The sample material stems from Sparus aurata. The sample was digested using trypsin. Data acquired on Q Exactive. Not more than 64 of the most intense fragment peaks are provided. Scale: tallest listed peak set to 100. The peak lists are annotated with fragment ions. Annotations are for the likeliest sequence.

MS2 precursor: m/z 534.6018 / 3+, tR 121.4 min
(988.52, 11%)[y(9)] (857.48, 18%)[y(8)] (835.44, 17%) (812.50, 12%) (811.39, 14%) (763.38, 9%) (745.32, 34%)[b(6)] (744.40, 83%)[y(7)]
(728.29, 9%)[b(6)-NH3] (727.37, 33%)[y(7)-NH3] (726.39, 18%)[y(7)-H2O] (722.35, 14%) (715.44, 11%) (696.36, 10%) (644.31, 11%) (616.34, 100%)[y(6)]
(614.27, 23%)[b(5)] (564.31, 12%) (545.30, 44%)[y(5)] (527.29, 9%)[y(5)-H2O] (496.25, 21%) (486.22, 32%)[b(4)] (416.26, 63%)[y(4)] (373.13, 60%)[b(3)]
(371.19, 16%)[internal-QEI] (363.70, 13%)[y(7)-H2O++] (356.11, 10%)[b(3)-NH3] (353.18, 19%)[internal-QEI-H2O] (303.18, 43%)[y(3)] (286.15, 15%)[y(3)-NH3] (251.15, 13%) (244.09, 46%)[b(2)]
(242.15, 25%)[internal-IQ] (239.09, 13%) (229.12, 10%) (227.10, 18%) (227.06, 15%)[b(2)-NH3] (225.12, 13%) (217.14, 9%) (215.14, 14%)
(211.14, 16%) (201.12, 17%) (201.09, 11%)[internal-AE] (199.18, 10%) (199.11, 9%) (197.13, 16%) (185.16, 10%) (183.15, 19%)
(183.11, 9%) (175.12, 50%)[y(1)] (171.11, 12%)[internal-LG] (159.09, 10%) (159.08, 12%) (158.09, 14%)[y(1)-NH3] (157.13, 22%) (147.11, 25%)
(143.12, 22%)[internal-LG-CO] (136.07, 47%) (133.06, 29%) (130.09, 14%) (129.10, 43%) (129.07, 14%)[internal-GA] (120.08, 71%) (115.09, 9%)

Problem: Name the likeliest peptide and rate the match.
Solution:
1. DQEIQMLQAELGAR	almost certain

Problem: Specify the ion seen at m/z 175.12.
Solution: m/z: 175.12 | Ion: y(1) | Description: the last residue (R), charge 1+

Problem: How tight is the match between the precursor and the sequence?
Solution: Compared with the calculated m/z (534.6032), the error amounts to -2.7 ppm.